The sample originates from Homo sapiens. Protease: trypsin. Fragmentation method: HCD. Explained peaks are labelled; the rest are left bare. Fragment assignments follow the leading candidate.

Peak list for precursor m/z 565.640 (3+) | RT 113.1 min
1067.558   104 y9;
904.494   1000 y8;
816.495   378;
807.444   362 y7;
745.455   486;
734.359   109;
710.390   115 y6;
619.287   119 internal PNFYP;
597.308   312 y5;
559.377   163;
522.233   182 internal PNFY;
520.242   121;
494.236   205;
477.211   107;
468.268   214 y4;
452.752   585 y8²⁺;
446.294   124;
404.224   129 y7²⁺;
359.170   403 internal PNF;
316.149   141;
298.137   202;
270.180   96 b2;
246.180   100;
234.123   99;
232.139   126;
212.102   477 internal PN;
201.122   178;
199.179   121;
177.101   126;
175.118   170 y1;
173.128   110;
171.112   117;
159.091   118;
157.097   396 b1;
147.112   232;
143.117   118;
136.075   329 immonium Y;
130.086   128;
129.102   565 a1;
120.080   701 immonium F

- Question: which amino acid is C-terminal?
  Residue: arginine (R).

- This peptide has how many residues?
  14 amino acid residues.

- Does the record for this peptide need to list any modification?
  Yes. On the peptide: carbamylation on the N-terminus.

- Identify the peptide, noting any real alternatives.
  (+43.01)-IIPNFYPPLEGHVR [0.90]